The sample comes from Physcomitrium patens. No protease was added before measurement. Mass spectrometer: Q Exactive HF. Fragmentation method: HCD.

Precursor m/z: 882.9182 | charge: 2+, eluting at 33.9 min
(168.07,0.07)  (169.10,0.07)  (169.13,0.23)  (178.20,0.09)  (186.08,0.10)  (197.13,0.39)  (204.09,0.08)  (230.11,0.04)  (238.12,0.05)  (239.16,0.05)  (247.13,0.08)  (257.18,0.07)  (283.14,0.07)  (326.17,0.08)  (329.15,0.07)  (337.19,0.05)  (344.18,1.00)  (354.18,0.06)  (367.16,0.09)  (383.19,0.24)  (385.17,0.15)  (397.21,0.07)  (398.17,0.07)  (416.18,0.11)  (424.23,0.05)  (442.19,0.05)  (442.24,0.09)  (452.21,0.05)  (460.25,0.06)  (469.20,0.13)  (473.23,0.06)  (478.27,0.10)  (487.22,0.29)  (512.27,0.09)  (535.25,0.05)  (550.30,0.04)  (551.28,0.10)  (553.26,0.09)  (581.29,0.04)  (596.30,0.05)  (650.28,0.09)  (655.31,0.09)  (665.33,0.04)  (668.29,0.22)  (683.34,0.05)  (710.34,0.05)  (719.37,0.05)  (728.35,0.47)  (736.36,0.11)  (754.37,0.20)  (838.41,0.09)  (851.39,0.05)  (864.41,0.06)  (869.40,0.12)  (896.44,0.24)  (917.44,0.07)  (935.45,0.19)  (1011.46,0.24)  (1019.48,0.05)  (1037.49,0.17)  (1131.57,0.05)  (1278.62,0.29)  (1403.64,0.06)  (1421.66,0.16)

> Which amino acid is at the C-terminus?
Glutamate [E].

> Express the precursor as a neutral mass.
1763.822 Da, found by subtracting 1.00728 from the m/z and multiplying the difference by 2.

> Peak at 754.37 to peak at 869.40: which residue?
The gap is 115.03, which matches aspartate (D), residue mass 115.03.

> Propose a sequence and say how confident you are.
AAADSAPAVDPAPASEPVE - 0.99

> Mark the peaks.
169.10 (internal AP) | 169.13 (internal PV-CO) | 197.13 (internal PV) | 247.13 (y2) | 326.17 (y3-H2O) | 329.15 (b4) | 337.19 (internal PAPA) | 344.18 (y3) | 383.19 (internal PAVD) | 385.17 (internal PASE) | 398.17 (b5-H2O) | 416.18 (b5) | 469.20 (b6-H2O) | 473.23 (y4) | 487.22 (b6) | 551.28 (internal PAVDPA) | 553.26 (internal PAPASE) | 581.29 (internal PASEPV) | 655.31 (b8) | 710.34 (y7-H2O) | 728.35 (y7) | 736.36 (b9-H2O) | 754.37 (b9) | 851.39 (b10-H2O) | 869.40 (b10) | 896.44 (y9) | 1011.46 (y10) | 1019.48 (b12-H2O) | 1037.49 (b12) | 1278.62 (y13) | 1403.64 (b16-H2O) | 1421.66 (b16)

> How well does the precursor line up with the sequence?
Theoretical m/z = 882.9180, thus error = +0.3 ppm.

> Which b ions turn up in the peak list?
b4, b5, b6, b8, b9, b10, b12 and b16.